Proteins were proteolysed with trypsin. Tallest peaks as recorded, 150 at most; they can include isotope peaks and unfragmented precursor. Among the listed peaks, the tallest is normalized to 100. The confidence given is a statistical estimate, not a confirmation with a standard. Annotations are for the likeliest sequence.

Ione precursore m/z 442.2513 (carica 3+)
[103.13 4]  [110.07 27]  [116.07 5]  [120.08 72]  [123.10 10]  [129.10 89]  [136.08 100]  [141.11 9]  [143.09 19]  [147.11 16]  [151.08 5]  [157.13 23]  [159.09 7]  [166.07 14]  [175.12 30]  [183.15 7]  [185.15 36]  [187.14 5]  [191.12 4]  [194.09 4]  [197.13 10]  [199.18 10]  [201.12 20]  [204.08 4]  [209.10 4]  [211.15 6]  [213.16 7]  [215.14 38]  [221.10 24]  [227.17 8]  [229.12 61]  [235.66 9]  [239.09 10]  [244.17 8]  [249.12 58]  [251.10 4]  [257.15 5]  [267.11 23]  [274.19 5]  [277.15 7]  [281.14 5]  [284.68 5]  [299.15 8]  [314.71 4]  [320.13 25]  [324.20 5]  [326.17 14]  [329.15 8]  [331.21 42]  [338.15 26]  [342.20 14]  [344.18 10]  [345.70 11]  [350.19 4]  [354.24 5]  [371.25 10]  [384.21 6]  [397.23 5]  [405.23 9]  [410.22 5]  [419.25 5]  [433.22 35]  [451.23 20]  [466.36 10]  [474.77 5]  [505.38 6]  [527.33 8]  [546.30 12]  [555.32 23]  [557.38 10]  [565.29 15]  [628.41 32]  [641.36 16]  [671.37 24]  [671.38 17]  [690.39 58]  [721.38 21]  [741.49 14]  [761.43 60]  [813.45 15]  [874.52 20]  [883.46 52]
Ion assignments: imm(H) (110.07), imm(Y) (136.08), y_1 (175.12), b_2 (267.11), y_2 (274.19), b_3-H2O (320.13), y_3 (331.21), b_3 (338.15), y_6^2 (345.70), b_4-H2O (433.22), b_4 (451.23), y_5 (527.33), b_5-H2O (546.30), y_6 (690.39), y_7 (761.43), y_8 (874.52)
Putative peptide: EHALLAYT(-18.01)LGVR
Confidence: fairly high
Other candidates: nothing close
Monoisotopic mass: 1323.7299 Da
Mass error: +1.6 ppm
Intensity explained: 33%
Bonds covered: 9 of 11
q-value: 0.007
Neutral mass: 1323.732 Da
Order taken from the database: E1-H2, T8-L9